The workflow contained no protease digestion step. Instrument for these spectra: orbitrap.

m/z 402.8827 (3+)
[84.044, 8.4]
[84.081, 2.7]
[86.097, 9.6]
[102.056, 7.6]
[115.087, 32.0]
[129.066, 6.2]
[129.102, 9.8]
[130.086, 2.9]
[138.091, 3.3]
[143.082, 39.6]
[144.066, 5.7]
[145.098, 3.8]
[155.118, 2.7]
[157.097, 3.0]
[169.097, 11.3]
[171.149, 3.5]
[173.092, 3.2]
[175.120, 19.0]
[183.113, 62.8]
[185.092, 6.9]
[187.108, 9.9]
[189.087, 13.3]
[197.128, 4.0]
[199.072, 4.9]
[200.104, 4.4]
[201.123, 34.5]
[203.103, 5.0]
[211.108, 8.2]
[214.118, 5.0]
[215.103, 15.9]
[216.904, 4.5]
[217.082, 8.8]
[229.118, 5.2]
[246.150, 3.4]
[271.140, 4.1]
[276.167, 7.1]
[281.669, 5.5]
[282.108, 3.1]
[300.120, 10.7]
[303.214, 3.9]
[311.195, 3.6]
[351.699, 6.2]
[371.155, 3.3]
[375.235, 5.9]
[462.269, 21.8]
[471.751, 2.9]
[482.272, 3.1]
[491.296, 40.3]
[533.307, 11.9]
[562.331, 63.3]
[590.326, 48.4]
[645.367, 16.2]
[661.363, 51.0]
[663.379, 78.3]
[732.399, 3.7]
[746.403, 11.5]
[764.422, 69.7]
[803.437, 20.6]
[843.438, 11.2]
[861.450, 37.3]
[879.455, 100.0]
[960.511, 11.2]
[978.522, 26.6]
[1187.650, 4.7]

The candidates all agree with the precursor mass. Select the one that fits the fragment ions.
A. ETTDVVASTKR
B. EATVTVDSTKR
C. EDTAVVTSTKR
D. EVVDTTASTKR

D, that is, EVVDTTASTKR. Totals of matched b and y ions: 6 for A, 4 for B, 4 for C and 11 for D.

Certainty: firm
Peak assignments:
imm. E-H2O	84.044
imm. K-NH3	84.081
a1	102.056
int TA-CO	145.098
int TA	173.092
y1	175.120
int TT-H2O	185.092
int VD-CO	187.108
int ST	189.087
int DT-H2O	199.072
a2	201.123
int TT	203.103
b2-H2O	211.108
int VD	215.103
int DT	217.082
b2	229.118
y4²⁺	246.150
y5²⁺	281.669
y2	303.214
y4	491.296
y5	562.331
y6-H2O	645.367
y6	663.379
y7	764.422
y8-H2O	861.450
y8	879.455
y9-H2O	960.511
y9	978.522